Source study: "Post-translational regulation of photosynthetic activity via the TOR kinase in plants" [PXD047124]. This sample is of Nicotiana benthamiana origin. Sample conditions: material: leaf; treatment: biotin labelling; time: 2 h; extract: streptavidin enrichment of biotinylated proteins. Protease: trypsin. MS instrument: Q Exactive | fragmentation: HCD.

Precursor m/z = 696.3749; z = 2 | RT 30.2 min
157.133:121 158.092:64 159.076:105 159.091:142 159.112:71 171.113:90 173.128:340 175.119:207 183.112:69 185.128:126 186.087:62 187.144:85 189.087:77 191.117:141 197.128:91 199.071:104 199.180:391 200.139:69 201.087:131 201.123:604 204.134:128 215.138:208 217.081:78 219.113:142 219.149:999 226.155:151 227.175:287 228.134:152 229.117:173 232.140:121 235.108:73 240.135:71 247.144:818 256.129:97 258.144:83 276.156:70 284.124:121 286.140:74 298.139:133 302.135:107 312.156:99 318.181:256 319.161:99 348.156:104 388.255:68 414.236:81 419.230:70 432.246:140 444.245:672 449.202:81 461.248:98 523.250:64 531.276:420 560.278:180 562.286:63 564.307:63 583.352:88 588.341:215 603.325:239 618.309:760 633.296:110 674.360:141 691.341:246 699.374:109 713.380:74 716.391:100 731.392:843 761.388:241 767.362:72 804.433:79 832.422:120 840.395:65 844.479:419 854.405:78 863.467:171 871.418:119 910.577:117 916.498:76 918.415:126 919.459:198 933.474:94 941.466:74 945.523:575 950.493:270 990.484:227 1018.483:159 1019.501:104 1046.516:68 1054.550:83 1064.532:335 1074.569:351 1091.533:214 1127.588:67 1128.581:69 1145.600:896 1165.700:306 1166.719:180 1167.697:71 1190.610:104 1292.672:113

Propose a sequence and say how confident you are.
VFAETLLSSPAEK
Confidence: near certain

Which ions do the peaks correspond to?
int(LS-CO) (173.13), int(LS-H2O) (183.11), int(TL-CO) (187.14), int(FA-CO) (191.12), int(TL-H2O) (197.13), int(LL-CO) (199.18), int(AE) (201.09), int(LS) (201.12), int(TL) (215.14), int(FA) (219.11), a2 (219.15), int(LL) (227.18), b2 (247.14), int(SPA) (256.13), y2-H2O (258.14), y2 (276.16), int(AET-H2O) (284.12), int(PAE) (298.14), int(AET) (302.14), b3 (318.18), int(FAE) (348.16), y4 (444.25), int(FAET) (449.20), y5 (531.28), y6 (618.31), y7-H2O (713.38), y7 (731.39), y8 (844.48), y9 (945.52), y10 (1074.57), y11-H2O (1127.59), y11-NH3 (1128.58), y11 (1145.60), y12 (1292.67)

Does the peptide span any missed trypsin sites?
Count: 0.

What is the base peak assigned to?
m/z: 219.149 | Ion: a2 | Description: the first 2 residues (VF), charge 1+, minus CO

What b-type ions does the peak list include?
b2 and b3.